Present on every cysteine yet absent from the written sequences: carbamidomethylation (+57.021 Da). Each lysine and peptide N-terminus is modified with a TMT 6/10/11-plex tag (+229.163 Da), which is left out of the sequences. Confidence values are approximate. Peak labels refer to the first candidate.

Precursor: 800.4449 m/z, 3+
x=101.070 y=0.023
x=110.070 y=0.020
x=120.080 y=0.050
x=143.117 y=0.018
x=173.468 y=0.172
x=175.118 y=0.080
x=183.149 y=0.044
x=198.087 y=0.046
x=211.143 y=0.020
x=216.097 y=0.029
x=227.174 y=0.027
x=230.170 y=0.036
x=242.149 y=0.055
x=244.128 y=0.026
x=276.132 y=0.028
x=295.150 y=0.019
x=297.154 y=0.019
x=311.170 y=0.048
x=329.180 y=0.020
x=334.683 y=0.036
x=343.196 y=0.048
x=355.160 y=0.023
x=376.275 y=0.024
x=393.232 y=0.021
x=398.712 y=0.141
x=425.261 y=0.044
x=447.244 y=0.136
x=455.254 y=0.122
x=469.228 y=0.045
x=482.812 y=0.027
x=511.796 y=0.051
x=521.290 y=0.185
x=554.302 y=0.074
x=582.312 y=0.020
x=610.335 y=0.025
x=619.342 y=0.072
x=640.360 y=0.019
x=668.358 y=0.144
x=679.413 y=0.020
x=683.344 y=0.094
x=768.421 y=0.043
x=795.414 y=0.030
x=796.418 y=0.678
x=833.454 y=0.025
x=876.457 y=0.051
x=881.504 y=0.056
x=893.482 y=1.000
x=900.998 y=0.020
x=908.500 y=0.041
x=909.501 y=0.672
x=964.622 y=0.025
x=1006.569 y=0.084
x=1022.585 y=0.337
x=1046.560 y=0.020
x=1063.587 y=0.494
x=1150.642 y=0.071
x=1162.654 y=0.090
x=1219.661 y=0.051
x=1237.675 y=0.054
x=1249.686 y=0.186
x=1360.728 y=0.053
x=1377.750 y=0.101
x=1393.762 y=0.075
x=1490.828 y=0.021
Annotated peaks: y1 = 175.118, y3 = 425.261, y4 = 554.302, y5 = 683.344, y7 = 893.482, y7²⁺ = 447.244, y8 = 1006.569, y9 = 1063.587, y10 = 1162.654, y11 = 1249.686, y12 = 1377.750, y13 = 1490.828, b1 = 393.232, b2 = 521.290, b3 = 668.358, b4 = 796.418, b5 = 909.501, b6 = 1022.585, b7 = 1150.642, b8 = 1237.675, b10 = 1393.762, y2-NH3 = 295.150, y7-NH3 = 876.457, y9-NH3 = 1046.560, y12-NH3 = 1360.728, b8-H2O = 1219.661, a3 = 640.360, a4 = 768.421, a5 = 881.504, internal-IP-CO = 183.149, internal-QS-H2O = 198.087, internal-IP = 211.143, internal-QS = 216.097, internal-IL = 227.174, internal-QI = 242.149, internal-SVG = 244.128, internal-QF = 276.132, internal-LQS-H2O = 311.170, internal-LQS = 329.180, internal-PLEE = 469.228, internal-PLEEI = 582.312, imm. Q = 101.070, imm. H = 110.070, imm. F = 120.080, intact tag = 230.170
Top candidate: YQFQILQSVGIPLEEIHR
Match confidence: very strong, 99%
Bonds covered: 15 of 17
Protein match: leucine--tRNA ligase (CTHT_0015400, G0S1Z5)
Position in protein: 187-204
Precursor neutral mass: 2398.313 Da

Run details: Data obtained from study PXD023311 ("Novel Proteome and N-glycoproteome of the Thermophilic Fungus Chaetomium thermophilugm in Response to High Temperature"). The sample is from Thermochaetoides thermophila. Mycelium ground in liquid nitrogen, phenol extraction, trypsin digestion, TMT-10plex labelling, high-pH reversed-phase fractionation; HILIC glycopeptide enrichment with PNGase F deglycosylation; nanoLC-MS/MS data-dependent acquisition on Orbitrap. Digestion of the proteins employed trypsin. The measurements used Q Exactive Plus as the mass spectrometer and HCD for fragmentation.